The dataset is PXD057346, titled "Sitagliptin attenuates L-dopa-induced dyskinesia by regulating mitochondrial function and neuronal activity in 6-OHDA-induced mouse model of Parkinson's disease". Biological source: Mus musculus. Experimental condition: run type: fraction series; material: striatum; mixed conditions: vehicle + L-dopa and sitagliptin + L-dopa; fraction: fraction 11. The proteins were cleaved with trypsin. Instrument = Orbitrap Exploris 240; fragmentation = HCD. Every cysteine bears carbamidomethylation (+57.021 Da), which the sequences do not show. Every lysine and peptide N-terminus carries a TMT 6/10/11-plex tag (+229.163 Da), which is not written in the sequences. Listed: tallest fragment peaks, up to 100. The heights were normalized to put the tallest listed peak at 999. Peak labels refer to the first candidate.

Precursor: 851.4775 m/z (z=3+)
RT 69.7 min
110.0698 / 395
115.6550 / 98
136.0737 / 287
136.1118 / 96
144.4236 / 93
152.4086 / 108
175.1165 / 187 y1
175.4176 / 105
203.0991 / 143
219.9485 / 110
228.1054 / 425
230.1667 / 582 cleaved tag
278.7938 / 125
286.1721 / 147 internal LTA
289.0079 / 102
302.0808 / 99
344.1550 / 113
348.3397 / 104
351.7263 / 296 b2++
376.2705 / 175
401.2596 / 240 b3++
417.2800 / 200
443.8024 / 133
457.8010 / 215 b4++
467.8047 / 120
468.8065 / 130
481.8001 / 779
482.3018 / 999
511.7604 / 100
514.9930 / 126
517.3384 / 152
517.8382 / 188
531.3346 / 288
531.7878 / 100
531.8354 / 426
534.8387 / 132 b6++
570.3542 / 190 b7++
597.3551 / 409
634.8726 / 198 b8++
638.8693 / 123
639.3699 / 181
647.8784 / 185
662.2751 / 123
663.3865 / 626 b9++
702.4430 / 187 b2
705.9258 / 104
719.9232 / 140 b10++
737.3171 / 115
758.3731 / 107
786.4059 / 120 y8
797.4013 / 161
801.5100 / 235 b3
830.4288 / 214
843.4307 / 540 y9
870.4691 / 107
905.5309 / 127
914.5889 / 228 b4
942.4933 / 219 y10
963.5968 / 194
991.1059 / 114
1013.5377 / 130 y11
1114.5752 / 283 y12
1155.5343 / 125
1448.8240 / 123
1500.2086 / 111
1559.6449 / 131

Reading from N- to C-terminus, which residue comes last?
Arginine (R)

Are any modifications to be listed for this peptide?
No.

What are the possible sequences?
KDVLPGAEGLTAVGGQAGNLAR (0.99)